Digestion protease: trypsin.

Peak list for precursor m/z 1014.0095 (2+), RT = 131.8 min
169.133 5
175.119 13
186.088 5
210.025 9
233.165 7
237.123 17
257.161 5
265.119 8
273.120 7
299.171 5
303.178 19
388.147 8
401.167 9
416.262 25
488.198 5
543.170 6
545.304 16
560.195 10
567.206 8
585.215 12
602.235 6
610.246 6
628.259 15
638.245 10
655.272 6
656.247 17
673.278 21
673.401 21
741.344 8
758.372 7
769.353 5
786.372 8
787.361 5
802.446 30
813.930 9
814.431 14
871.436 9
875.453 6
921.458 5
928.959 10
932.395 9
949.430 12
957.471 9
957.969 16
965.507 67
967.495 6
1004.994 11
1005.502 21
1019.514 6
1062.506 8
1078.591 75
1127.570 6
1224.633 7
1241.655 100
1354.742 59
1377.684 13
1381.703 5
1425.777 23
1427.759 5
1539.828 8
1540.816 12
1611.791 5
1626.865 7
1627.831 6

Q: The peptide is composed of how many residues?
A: The peptide is 18 residues long.

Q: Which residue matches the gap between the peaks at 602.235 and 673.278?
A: The difference is 71.043, which corresponds to alanine (A), residue mass 71.037.

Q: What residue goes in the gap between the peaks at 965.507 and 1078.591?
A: Between the peaks lies a gap of 113.084, matching leucine or isoleucine (L/I), for which the residue mass is 113.084.

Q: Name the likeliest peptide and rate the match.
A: IGDDSNALYLYEKELGAR
Conf.: confident

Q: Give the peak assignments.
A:
mz,ion
1241.655,y10
1078.591,y9
965.507,y8
1354.742,y11
802.446,y7
416.262,y4
1425.777,y12
673.278,b7
673.401,y6
1005.502,prec-NH3^2+
303.178,y3
656.247,b7-NH3
545.304,y5
957.969,y17^2+ iso1
814.431,y14^2+ iso1
175.119,y1
949.430,b9
585.215,b6-NH3
1004.994,prec-H2O^2+
928.959,y16^2+
401.167,b4
813.930,y14^2+
871.436,y15^2+
957.471,y17^2+
932.395,b9-NH3
388.147,int. DSNA
1539.828,y13
786.372,b8
1062.506,b10
1626.865,y14
273.120,int. SNA
758.372,a8
1224.633,y10-NH3
655.272,b7-H2O
602.235,b6
299.171,int. NAL
488.198,b5
186.088,int. NA

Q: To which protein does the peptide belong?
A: Bacterial non-heme ferritin (ftnA, Q99SZ3), residues 144 to 161.

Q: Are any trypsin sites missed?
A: The sequence shows 1: after K13.

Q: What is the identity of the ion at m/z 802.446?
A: mz=802.446; ion=y7; description=the last 7 residues (EKELGAR), charge 1+